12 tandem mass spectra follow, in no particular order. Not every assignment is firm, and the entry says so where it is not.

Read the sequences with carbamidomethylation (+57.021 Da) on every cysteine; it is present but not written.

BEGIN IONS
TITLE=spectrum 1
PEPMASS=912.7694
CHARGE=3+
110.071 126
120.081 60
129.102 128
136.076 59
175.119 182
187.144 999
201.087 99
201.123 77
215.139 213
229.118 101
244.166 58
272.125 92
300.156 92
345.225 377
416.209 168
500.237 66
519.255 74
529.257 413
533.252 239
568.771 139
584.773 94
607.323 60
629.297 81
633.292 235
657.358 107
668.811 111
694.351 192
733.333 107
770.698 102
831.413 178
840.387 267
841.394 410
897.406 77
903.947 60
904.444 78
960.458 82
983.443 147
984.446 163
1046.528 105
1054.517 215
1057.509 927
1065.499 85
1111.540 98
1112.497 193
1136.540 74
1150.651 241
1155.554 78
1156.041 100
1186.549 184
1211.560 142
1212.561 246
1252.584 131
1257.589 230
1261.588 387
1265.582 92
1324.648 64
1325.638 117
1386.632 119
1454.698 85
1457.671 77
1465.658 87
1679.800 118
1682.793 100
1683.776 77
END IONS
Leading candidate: no peptide assigned

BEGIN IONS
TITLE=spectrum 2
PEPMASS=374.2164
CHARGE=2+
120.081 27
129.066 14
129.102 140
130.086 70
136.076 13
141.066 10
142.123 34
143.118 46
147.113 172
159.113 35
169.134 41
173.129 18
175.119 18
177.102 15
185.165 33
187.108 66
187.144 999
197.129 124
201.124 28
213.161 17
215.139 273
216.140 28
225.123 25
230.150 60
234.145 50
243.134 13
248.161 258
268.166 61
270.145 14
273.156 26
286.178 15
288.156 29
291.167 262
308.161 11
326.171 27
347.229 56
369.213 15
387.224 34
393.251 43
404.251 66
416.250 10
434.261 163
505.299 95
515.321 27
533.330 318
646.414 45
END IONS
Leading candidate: ELTIGSK
Confidence: fair
Lower-ranked matches: ELTLGSK - speculative
Matched peaks, taking the likeliest candidate: 129.102 (y1-H2O); 130.086 (y1-NH3); 147.113 (y1); 215.139 (a2); 216.140 (a2 isotope); 225.123 (b2-H2O); 234.145 (y2); 243.134 (b2); 273.156 (y3-H2O); 291.167 (y3); 326.171 (b3-H2O); 387.224 (y4-NH3); 404.251 (y4); 505.299 (y5)

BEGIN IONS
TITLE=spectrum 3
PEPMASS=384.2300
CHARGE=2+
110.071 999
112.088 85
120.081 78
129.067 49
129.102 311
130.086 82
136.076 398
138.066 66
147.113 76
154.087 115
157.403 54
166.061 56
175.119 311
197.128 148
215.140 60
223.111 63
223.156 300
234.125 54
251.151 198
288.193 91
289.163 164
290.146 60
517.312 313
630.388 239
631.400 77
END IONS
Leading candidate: unidentified

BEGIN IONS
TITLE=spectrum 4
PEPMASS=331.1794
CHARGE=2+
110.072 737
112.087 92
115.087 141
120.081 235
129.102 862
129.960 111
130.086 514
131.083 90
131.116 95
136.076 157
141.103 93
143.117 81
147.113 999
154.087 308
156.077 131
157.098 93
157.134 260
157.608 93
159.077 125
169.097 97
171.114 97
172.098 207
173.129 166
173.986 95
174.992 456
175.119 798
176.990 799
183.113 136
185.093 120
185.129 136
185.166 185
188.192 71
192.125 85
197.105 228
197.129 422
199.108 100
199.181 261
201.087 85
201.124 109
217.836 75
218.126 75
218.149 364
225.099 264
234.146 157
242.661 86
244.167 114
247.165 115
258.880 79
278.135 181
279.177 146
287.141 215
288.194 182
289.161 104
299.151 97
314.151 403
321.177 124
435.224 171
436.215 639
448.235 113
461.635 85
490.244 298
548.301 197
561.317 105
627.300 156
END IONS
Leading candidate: no reliable match

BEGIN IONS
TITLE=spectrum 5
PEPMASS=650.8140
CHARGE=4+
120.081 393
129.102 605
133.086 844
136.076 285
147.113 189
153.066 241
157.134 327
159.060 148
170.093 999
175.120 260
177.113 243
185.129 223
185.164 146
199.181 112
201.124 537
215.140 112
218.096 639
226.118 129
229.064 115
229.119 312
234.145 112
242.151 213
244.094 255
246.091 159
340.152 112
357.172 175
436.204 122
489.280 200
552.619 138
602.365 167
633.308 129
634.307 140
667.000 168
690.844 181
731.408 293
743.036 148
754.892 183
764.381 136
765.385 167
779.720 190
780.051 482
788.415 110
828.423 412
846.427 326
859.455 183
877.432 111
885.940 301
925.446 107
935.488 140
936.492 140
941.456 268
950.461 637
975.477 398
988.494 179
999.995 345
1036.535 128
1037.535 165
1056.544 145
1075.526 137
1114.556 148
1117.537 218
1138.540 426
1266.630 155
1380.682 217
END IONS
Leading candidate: no confident match

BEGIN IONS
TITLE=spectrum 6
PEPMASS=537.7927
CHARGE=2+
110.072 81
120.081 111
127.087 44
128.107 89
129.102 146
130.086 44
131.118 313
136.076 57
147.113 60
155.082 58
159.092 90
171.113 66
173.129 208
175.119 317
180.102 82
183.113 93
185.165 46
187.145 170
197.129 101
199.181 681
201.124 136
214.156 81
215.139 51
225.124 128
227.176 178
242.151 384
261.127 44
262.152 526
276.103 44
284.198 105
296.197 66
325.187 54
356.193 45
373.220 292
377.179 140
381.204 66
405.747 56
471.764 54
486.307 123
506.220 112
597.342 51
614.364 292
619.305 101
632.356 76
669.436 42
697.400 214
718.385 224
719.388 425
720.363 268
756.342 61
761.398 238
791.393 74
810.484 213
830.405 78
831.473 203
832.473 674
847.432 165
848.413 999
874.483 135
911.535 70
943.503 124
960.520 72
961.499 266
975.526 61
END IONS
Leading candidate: unknown

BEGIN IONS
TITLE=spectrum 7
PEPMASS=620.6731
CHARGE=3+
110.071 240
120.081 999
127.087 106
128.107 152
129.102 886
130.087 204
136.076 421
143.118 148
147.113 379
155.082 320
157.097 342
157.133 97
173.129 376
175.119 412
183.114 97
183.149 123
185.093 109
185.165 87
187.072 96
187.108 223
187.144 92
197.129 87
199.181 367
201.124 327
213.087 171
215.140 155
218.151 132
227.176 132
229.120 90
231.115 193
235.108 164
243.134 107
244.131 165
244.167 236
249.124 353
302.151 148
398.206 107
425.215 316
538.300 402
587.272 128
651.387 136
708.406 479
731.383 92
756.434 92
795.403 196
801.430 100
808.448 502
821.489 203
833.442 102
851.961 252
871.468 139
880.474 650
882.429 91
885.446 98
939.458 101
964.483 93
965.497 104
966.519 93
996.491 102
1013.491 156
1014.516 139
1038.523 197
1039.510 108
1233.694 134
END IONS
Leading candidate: unassigned

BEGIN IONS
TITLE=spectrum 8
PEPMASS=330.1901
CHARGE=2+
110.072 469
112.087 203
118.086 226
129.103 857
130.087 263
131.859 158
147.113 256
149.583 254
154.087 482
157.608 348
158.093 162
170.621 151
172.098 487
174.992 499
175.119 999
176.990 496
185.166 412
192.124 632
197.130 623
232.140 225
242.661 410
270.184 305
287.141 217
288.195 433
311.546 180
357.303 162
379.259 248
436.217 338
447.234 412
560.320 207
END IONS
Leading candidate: unassigned

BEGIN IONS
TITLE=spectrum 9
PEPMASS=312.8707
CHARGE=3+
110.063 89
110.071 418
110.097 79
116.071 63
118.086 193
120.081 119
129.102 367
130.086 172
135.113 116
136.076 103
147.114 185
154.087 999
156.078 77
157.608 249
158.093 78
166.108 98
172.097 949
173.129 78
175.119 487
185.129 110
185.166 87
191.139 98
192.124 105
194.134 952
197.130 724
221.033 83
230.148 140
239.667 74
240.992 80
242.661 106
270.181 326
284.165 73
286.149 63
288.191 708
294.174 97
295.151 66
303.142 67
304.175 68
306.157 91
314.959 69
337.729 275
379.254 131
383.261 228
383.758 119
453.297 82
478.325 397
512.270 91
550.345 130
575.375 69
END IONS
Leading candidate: unidentified

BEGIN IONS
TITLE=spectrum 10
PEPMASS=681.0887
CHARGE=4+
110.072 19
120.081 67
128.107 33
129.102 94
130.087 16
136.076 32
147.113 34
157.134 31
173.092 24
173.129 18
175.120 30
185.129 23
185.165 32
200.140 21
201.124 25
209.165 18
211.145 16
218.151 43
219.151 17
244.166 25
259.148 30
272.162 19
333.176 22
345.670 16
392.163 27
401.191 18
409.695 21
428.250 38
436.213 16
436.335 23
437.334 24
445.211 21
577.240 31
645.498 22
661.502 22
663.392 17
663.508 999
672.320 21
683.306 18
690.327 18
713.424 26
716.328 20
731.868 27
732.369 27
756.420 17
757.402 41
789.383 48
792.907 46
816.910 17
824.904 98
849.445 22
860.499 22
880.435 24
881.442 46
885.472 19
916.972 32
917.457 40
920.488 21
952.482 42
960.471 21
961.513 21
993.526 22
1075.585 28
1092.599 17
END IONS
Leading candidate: TCAEQIVAKIEEVLM(ox)TAQAVEEDK
Confidence: tentative
Lower-ranked matches: SIEASVDVSAPKVEADGSLSSMQGDLK via the M+1 peak - speculative
Matched peaks, taking the likeliest candidate: 129.102 (y1-H2O); 130.087 (y1-NH3); 147.113 (y1); 345.670 (y6²⁺); 401.191 (y7-NH3²⁺); 409.695 (y7²⁺); 436.213 (y8-H2O²⁺); 445.211 (y8²⁺); 672.320 (y6-H2O); 690.327 (y6); 792.907 (b14²⁺); 916.972 (b16²⁺); 952.482 (b17²⁺); 960.471 (y17²⁺)

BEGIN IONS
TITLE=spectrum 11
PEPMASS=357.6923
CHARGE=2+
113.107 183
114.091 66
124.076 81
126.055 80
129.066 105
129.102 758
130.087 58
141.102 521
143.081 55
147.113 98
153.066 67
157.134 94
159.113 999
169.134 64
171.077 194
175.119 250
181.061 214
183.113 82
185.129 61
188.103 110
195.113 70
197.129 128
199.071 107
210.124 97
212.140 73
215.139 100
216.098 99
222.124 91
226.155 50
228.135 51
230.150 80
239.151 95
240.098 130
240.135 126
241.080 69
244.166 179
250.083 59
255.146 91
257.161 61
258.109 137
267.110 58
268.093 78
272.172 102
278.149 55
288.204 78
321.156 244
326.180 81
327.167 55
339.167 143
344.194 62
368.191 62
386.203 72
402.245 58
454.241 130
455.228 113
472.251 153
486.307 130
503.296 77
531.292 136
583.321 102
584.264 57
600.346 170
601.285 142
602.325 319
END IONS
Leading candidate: LAGDNPK
Confidence: fair
Matched peaks: 129.102 (y1-H2O); 130.087 (y1-NH3); 147.113 (y1); 157.134 (a2); 185.129 (b2); 226.155 (y2-H2O); 244.166 (y2); 339.167 (b4-H2O); 455.228 (y4-H2O); 584.264 (y6-NH3); 601.285 (y6)

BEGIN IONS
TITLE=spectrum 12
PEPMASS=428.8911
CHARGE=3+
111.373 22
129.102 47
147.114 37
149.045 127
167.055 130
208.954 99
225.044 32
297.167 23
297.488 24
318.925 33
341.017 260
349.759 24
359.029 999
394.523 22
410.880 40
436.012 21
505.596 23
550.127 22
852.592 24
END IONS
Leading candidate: no confident match

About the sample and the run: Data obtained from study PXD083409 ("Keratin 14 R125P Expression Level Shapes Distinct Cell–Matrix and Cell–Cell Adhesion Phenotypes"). The sample material stems from Homo sapiens. Recorded for this sample: material: integrin adhesion complexes from keratinocytes; time: 72 h culture; extract: DTBP-crosslinked integrin adhesion complex isolation, in-gel trypsin digestion. The proteins were cleaved with trypsin. These spectra were measured on Q Exactive HF.